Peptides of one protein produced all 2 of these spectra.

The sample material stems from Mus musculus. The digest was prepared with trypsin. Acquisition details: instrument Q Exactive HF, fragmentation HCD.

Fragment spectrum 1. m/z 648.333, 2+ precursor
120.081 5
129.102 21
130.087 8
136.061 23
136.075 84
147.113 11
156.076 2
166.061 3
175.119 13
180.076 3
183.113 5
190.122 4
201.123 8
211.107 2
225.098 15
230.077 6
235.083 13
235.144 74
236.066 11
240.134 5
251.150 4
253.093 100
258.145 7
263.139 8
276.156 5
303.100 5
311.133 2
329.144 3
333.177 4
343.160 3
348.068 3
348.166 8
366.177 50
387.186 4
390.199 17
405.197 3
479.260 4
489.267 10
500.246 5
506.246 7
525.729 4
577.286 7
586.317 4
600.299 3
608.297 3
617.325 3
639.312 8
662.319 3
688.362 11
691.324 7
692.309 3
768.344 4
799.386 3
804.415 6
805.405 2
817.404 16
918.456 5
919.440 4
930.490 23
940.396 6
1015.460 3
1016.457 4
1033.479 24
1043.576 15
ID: DHLIEAQVGGEK, firm, 99%
Fragment ions: 147.113 (y1), 276.156 (y2), 333.177 (y3), 390.199 (y4), 489.267 (y5), 617.325 (y6), 688.362 (y7), 817.404 (y8), 930.490 (y9), 1043.576 (y10), 253.093 (b2), 366.177 (b3), 479.260 (b4), 129.102 (y1-H2O), 130.087 (y1-NH3), 258.145 (y2-H2O), 600.299 (y6-NH3), 235.083 (b2-H2O), 348.166 (b3-H2O), 225.098 (a2), 251.150 (int HL), 311.133 (int EAQ-H2O), 329.144 (int EAQ), 343.160 (int VGGE)

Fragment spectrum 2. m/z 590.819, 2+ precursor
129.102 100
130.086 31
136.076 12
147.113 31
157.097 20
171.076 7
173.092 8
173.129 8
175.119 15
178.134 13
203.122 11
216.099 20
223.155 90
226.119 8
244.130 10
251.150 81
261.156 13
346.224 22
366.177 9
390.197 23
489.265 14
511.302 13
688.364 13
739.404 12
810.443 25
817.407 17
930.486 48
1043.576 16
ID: HLIEAQVGGEK, firm, 99%
Fragment ions: 147.113 (y1), 390.197 (y4), 489.265 (y5), 688.364 (y7), 817.407 (y8), 930.486 (y9), 1043.576 (y10), 251.150 (b2), 129.102 (y1-H2O), 130.086 (y1-NH3), 346.224 (b3-H2O), 223.155 (a2), 157.097 (int VG)

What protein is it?
Aconitate hydratase, mitochondrial (Aco2, Q99KI0).

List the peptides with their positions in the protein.
DHLIEAQVGGEK (127-138), HLIEAQVGGEK (128-138).

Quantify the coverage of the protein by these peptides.
covered=12; length=780 residues; coverage=2%